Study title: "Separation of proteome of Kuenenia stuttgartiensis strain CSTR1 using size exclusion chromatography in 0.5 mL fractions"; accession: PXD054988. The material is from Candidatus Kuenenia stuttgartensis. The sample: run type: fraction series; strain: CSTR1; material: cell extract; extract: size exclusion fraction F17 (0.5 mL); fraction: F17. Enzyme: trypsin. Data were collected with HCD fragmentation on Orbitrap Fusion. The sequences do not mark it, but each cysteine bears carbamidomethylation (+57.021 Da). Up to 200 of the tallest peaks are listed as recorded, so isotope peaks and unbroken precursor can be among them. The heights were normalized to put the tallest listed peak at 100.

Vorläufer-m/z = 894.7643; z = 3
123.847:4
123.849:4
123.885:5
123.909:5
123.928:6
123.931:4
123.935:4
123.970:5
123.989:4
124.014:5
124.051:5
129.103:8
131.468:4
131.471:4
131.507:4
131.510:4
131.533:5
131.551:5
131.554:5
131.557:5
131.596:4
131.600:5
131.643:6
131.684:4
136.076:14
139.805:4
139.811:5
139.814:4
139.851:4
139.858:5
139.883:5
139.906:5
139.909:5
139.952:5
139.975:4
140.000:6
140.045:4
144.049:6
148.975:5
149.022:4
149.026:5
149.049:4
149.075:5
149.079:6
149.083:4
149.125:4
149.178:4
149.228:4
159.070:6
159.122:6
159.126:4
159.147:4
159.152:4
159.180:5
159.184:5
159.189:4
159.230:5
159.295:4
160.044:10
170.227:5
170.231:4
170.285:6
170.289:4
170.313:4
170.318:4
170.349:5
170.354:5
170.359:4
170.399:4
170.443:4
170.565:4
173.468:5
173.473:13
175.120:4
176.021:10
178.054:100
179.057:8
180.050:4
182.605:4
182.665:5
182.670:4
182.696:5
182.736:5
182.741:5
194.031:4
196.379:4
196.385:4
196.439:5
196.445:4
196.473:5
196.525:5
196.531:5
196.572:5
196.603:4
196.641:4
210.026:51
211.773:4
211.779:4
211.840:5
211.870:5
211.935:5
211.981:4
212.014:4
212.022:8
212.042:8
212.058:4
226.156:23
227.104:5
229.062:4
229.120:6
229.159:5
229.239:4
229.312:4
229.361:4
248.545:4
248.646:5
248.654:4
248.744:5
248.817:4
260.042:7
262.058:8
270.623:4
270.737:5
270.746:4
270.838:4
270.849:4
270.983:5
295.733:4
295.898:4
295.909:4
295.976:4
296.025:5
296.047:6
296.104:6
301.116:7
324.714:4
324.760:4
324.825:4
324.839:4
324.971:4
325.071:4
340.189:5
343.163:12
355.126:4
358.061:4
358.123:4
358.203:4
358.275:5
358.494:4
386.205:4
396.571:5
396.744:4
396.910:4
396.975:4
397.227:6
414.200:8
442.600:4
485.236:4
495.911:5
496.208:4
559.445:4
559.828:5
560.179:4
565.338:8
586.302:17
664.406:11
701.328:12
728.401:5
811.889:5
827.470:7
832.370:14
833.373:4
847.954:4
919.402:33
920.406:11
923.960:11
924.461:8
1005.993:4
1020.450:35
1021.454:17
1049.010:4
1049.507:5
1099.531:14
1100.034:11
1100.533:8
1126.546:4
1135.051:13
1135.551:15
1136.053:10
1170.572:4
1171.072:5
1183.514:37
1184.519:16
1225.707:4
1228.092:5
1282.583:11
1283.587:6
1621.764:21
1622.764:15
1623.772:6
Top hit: LDNAATSYPKPEIVYTSMDTFYR [0.99]
Modifications: none | Elemental formula: C121H180N28O39S | Mass error: +1.0 ppm | Precursor neutral mass: 2681.271 Da | Peptide ends: one end was not made by the enzyme | Order taken from the database: L1-D2, T6-Y8, P9-K10, P11-I13, F21-Y22
Fragment ions: 136.076 imm(Y), 175.120 y1, 229.120 b2, 301.116 internal DNA, 340.189 internal PEI, 343.163 b3, 386.205 a4, 414.200 b4, 485.236 b5, 565.338 internal PKPEI, 586.302 y4, 664.406 internal PKPEIV, 701.328 y5, 832.370 y6, 833.373 y6 isotope, 919.402 y7, 920.406 y7 isotope, 923.960 y15++, 924.461 y15++ isotope, 1020.450 y8, 1021.454 y8 isotope, 1049.010 b19++, 1049.507 b19++ isotope, 1099.531 b20++, 1100.034 b20++ isotope, 1100.533 b20++ 2nd isotope, 1126.546 y19-NH3++, 1135.051 y19++, 1135.551 y19++ isotope, 1136.053 y19++ 2nd isotope, 1170.572 y20++, 1171.072 y20++ isotope, 1183.514 y9, 1184.519 y9 isotope, 1282.583 y10, 1283.587 y10 isotope, 1621.764 y13, 1622.764 y13 isotope, 1623.772 y13 2nd isotope